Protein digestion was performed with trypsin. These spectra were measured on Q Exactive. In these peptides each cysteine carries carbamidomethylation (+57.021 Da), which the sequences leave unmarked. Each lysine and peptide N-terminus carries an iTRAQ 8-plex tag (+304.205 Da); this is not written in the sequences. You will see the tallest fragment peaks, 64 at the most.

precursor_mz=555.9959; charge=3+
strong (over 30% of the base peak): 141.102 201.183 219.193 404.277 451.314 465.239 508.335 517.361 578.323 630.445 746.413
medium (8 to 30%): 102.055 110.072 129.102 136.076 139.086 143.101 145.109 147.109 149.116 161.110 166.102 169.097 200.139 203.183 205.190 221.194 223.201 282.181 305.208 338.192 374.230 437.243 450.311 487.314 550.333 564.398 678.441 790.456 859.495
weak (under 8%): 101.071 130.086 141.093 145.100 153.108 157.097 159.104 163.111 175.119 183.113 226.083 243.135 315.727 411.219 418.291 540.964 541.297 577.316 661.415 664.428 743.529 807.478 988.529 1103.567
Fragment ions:
  102.055 Imm-E
  282.181 internal IPA
  305.208 cleaved tag
  411.219 internal PALE
  437.243 a1
  451.314 y1
  465.239 b1
  550.333 a2
  564.398 y2
  578.323 b2
  661.415 y3-NH3
  678.441 y3
  746.413 b4
  790.456 y4-NH3
  807.478 y4
  859.495 b5
  988.529 b6
Top candidate: CIPALENIK
Certainty: 99%
PTMs: only the fixed ones | Calculated mass: 1664.9745 Da | Mass error: -5.2 ppm | Cleavages seen: 7 of 8 | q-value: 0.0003 | Source protein: 60 kDa heat shock protein, mitochondrial (hsp60, E7D7N6) | Location: 447-455 | Species: Ctenopharyngodon idella | Stretches of unproven order: P3-A4